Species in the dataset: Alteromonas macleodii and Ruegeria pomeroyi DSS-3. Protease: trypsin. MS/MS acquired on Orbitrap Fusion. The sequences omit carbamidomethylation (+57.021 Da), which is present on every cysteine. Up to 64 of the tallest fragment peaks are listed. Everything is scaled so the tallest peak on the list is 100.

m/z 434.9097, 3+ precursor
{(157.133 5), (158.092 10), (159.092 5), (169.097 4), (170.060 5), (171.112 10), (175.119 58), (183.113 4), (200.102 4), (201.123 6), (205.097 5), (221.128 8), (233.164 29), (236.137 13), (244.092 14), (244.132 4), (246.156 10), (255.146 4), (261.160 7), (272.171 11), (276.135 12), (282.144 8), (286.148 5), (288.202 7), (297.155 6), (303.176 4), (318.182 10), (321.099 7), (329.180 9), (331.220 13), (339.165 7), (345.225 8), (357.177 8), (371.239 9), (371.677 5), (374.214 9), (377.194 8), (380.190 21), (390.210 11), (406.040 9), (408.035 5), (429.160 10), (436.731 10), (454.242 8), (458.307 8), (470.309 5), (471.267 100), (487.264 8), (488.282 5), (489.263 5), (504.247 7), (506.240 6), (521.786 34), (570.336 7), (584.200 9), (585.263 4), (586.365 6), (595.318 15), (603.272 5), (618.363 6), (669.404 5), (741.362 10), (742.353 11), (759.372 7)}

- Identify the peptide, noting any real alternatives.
  LFGLLPSEDRR
Confidence: 99%

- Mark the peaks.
    158.09 y1-NH3
  175.12 y1
  233.16 a2
  261.16 b2
  318.18 b3
  331.22 y2
  371.68 y6-NH3^2
  380.19 y6^2
  429.16 internal-PSED
  436.73 y7^2
  521.79 y9^2
  585.26 internal-PSEDR
  595.32 y10^2
  741.36 y6-H2O
  742.35 y6-NH3
  759.37 y6

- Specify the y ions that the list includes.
  y1, y2, y6, y7, y9 and y10.

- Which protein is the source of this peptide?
  Transcriptional regulator, AraC family (SPO1399, Q5LTL5, Ruegeria pomeroyi), residues 305 to 315.

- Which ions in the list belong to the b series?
  b2 and b3.

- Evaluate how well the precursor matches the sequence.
  Taking 434.9103 as the calculated m/z, the error equals -1.5 ppm.